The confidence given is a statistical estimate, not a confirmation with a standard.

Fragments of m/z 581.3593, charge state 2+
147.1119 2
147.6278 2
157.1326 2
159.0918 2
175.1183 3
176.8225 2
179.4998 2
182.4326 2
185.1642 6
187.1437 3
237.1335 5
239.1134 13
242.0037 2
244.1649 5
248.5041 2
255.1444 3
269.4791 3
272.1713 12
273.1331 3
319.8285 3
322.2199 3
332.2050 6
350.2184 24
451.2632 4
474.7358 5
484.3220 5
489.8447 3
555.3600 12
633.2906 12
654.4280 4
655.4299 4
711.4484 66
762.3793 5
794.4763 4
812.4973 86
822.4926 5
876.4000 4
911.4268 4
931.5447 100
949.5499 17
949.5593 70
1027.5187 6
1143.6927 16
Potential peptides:
1. LVHTGVALVPR [very high]
Modifications: none
Calculated monoisotopic mass: 1160.7030 Da
Backbone bonds with an ion: 8 of 10
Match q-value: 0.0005
From protein: Serine/threonine-protein kinase/endoribonuclease IRE2 (ERN2, Q76MJ5)
Termini: one end was not made by the enzyme
Ions assigned: y_1 (175.1183), a_2 (185.1642), internal VH (237.1335), internal HT (239.1134), y_2-NH3 (255.1444), y_2 (272.1713), a_3 (322.2199), b_3-H2O (332.2050), b_3 (350.2184), b_4 (451.2632), y_4 (484.3220), y_5 (555.3600), y_6 (654.4280), y_7 (711.4484), y_8 (812.4973), y_9-H2O (931.5447), y_9 (949.5593)

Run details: organism=Homo sapiens. Experimental condition: strain: LS174T; material: colon epithelial cell line. Digestion protease: trypsin. Data acquired on Q Exactive. Peaks come from MaxQuant's processed lists, in which most multiply charged fragments are given as 1+.